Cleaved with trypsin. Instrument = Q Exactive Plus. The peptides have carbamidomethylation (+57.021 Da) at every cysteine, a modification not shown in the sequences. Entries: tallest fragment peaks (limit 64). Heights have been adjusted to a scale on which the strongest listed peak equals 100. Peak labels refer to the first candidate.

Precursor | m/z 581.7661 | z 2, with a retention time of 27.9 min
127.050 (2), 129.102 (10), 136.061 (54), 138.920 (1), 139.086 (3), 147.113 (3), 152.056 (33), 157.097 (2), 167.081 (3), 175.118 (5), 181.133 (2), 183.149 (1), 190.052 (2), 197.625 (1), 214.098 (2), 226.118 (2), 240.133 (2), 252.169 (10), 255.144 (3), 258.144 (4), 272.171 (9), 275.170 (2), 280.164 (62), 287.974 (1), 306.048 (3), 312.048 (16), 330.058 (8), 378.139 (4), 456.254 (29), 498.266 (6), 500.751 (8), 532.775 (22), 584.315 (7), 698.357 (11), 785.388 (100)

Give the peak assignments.
ion	m/z
y1+ +R	175.118
y2+ +P	272.171
y4+ +PS	456.254
y5+ +Q	584.315
y6+ +N	698.357
y7+ +S	785.388
y9++ +PI	498.266
b3+ +S(+79.97)PI	378.139
y2-NH3+	255.144
b2-H3PO4+	167.081
b3-H3PO4+	280.164
p-H3PO4++	532.775
int. QP	226.118

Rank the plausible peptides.
1. S(+79.97)PISNQPSPR, probability 99%

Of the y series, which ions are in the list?
y1, y2, y4, y5, y6, y7 and y9.

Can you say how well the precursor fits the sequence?
The expected m/z is 581.7663, making the error -0.3 ppm.

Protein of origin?
TGF-beta-activated kinase 1 and MAP3K7-binding protein 3 (TAB3, Q8N5C8), residues 385 to 394.